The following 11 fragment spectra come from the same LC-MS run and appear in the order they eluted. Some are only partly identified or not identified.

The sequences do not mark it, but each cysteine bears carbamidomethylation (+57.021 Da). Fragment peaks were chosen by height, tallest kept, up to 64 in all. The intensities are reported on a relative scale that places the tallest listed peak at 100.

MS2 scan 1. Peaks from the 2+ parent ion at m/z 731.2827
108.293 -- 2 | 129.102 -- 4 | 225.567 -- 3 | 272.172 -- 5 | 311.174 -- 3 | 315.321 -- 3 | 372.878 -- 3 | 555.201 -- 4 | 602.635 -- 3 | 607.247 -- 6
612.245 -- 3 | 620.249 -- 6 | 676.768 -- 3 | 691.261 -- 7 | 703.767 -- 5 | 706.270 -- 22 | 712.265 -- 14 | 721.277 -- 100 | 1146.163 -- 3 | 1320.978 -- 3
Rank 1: unknown
Measured neutral mass: 1460.551 Da

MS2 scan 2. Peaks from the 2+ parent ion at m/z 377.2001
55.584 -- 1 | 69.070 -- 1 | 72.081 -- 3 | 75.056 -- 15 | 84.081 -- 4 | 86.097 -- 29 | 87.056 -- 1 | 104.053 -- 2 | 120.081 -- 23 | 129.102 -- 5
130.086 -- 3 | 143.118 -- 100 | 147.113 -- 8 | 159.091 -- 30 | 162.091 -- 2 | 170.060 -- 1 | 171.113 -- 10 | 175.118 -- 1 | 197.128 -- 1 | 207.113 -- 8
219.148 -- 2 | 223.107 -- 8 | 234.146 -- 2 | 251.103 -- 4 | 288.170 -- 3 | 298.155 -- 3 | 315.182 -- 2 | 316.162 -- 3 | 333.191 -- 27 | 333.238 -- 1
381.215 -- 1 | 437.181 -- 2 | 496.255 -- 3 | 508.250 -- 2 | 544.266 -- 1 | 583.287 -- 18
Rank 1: no confident match
Measured neutral mass: 752.386 Da

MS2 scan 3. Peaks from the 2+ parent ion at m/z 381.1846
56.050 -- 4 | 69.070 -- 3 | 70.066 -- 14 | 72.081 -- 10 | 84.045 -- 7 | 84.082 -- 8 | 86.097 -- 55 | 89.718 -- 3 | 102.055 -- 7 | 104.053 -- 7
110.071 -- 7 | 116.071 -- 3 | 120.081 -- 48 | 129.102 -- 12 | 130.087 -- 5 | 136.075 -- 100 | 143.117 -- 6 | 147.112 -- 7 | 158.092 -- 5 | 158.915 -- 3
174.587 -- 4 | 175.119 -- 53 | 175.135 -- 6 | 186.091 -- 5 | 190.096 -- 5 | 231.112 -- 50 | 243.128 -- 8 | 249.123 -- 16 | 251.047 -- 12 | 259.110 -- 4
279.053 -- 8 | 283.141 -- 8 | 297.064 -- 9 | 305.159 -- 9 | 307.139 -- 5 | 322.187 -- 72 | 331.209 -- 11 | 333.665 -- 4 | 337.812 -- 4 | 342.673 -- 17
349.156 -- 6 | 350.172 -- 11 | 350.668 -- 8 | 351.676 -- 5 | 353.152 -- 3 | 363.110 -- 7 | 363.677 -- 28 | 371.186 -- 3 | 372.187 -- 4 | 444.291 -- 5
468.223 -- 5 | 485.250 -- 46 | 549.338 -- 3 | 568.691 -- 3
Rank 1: no reliable match
Measured neutral mass: 760.355 Da

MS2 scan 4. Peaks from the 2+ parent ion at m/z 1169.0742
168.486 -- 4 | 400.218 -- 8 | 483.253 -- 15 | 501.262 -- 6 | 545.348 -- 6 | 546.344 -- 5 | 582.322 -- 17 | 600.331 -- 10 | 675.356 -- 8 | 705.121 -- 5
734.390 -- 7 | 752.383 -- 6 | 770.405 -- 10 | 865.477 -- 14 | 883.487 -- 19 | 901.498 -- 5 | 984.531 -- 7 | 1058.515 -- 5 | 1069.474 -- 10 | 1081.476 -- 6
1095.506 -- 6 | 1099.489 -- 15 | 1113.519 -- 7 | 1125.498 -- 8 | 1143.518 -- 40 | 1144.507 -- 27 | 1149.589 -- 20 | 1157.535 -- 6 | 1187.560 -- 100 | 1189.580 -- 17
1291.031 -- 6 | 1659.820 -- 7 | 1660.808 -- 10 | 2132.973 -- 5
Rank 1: unknown
Measured neutral mass: 2336.134 Da

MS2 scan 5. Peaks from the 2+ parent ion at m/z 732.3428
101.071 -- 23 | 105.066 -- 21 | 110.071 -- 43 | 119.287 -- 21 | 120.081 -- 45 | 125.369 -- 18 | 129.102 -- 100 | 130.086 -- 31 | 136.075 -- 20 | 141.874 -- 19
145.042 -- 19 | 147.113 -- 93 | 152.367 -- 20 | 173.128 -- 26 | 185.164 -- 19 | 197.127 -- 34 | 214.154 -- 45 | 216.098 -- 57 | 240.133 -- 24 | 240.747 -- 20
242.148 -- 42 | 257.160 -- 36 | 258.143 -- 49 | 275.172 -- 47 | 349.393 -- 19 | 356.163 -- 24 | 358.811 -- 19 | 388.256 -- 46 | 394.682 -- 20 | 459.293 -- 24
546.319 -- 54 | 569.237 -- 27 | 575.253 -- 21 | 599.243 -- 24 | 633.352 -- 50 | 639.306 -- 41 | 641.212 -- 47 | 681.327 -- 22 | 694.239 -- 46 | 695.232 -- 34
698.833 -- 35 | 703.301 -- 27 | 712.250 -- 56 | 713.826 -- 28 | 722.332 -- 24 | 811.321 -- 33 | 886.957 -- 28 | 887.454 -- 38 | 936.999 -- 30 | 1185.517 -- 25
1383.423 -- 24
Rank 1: not identified
Measured neutral mass: 1462.671 Da

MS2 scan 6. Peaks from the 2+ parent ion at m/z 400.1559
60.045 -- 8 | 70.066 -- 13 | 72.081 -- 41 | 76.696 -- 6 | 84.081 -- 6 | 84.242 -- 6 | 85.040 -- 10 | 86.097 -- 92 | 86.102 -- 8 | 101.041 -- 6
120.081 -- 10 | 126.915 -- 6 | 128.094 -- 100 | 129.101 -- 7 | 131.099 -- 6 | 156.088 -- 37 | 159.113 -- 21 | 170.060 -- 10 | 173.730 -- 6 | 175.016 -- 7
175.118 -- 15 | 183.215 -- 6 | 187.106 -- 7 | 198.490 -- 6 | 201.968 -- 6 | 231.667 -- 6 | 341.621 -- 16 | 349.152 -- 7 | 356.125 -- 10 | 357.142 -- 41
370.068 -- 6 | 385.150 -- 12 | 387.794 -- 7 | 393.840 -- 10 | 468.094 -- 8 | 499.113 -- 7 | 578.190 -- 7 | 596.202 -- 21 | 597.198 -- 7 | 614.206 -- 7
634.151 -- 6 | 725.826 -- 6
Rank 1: unassigned
Measured neutral mass: 798.297 Da

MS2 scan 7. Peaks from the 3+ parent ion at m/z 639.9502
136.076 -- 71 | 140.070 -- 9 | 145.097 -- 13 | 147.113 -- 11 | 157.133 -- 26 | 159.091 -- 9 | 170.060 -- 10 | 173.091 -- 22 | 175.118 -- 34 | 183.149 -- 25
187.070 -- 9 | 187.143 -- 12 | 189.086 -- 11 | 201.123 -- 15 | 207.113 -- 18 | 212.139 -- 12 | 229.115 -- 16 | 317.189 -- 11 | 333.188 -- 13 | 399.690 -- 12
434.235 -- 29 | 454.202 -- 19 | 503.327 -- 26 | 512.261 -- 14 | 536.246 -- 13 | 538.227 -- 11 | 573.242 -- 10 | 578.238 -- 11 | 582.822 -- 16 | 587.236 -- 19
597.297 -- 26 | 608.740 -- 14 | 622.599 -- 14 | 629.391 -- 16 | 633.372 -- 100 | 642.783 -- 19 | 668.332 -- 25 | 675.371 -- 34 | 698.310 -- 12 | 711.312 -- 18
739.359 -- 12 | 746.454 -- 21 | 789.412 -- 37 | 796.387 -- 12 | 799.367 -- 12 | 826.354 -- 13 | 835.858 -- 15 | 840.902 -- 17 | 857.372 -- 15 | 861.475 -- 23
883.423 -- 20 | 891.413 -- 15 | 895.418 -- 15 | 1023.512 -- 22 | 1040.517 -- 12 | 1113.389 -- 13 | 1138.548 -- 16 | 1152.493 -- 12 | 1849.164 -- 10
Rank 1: no confident match
Measured neutral mass: 1916.829 Da

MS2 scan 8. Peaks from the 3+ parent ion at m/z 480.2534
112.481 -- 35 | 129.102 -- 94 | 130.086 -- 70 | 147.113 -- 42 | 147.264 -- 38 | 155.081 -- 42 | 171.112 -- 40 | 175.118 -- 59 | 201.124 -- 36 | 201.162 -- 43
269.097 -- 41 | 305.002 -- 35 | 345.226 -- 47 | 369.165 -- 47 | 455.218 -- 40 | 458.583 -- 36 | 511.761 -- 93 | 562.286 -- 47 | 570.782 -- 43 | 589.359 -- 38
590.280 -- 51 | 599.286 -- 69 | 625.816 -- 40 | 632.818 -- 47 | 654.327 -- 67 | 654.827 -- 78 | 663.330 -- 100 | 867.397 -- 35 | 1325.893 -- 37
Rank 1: unidentified
Measured neutral mass: 1437.738 Da

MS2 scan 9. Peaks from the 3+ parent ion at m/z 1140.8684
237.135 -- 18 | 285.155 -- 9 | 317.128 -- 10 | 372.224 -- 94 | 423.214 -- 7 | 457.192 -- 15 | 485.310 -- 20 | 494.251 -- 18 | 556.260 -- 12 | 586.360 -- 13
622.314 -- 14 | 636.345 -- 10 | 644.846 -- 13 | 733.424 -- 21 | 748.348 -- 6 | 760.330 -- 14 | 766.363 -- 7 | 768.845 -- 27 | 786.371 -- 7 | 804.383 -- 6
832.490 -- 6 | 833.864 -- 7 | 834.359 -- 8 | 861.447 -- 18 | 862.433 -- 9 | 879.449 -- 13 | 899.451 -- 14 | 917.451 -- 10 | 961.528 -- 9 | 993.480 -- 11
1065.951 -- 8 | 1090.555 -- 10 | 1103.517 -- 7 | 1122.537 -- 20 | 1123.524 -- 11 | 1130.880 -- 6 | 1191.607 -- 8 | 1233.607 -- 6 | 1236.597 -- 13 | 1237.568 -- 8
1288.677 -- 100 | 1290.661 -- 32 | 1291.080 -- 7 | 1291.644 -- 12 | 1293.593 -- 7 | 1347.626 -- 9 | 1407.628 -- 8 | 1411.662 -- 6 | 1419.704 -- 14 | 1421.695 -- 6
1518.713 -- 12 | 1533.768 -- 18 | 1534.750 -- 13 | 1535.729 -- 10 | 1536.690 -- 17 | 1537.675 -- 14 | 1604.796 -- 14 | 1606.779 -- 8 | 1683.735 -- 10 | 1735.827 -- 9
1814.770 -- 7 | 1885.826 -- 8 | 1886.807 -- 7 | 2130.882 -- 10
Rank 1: unknown
Measured neutral mass: 3419.583 Da

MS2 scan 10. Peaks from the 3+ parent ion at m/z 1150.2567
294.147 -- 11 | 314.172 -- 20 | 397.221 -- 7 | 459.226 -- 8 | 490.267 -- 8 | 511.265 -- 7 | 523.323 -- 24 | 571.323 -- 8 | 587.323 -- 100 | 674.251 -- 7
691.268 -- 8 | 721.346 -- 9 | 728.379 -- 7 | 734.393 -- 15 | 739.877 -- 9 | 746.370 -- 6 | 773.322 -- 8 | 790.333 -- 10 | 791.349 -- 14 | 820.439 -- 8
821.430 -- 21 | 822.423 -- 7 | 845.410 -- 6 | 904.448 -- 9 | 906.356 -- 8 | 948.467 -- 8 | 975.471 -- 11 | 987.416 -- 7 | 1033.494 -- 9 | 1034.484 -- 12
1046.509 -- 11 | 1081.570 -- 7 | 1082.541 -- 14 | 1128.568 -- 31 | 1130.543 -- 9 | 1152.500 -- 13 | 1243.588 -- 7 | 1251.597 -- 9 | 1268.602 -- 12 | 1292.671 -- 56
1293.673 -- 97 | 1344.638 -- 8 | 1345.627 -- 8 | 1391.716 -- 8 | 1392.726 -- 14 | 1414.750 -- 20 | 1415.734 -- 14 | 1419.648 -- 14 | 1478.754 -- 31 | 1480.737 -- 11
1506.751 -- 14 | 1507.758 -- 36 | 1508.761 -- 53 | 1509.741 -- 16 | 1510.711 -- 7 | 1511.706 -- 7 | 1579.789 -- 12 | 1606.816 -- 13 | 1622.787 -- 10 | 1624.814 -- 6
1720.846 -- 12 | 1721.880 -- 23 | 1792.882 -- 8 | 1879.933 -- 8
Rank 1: unassigned
Measured neutral mass: 3447.748 Da

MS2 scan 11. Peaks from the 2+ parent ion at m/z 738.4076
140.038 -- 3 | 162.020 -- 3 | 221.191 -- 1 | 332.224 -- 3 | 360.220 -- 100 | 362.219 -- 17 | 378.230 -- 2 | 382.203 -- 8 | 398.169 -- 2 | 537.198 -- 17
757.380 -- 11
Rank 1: no peptide assigned
Measured neutral mass: 1474.801 Da

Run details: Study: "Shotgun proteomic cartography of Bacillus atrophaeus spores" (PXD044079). The biological material was derived from Bacillus atrophaeus ATCC 9372. Sample conditions: strain: ATCC 9372; material: spores; extract: SDS-PAGE single band, trypsin digest. Cleaved with trypsin. The instrument used was Q Exactive HF.